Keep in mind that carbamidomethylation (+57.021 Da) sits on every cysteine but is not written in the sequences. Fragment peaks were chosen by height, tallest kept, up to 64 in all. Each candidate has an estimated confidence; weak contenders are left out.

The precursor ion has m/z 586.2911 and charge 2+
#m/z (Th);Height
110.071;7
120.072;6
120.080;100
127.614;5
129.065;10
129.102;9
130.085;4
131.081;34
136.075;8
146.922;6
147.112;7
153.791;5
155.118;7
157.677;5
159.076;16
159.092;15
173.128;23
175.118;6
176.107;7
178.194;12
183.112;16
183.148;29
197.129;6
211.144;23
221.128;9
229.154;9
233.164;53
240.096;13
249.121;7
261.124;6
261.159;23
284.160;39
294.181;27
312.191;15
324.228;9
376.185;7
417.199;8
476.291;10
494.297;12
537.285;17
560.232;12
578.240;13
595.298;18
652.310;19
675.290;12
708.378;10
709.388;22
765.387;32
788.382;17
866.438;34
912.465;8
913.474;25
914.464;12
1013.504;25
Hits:
#1 SAFTLDGWFK (very high, 99%)
Modified residues: none
Formula: C57H78N12O15
Calculated monoisotopic mass: 1170.5710 Da
Matched intensity: 38%
Bonds covered: 7 of 9
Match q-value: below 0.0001
Species: Homo sapiens
Observed mass: 1170.568 Da
Ion assignments: y1 at 147.11, y2 at 294.18, y4 at 537.29, y5 at 652.31, y6 at 765.39, y7 at 866.44, y8 at 1013.50, b2 at 159.08, y1-18 at 129.10, y1-17 at 130.09, a2 at 131.08, Imm-F at 120.08, Imm-W at 159.09

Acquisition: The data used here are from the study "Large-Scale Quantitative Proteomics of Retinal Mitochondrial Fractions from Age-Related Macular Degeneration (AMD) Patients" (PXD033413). The sample is from Homo sapiens. Proteolytic enzyme: trypsin. Instrument for these spectra: Orbitrap Fusion Lumos.